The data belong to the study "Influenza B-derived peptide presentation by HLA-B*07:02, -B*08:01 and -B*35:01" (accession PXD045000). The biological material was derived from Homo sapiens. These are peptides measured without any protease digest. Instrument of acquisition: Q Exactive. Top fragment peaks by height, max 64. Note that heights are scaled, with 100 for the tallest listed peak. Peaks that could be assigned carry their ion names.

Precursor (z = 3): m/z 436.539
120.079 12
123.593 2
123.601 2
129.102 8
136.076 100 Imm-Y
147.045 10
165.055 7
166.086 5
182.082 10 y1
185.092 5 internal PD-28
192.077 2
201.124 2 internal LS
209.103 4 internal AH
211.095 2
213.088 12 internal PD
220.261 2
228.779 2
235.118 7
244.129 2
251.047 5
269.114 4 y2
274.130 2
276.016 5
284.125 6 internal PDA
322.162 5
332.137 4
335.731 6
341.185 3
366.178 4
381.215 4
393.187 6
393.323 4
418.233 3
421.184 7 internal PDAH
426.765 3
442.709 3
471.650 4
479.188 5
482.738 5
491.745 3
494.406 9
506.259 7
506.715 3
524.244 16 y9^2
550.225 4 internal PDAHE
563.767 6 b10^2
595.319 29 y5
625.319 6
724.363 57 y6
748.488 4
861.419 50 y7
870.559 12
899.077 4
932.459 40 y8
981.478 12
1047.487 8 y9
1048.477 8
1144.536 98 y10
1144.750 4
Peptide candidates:
1. YPDAHEGRLSY | 99%
Elemental formula: C58H82N16O19 | Monoisotopic mass: 1306.5942 Da | Matched intensity: 69% | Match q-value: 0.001 | Species: Homo sapiens | Neutral mass: 1306.595 Da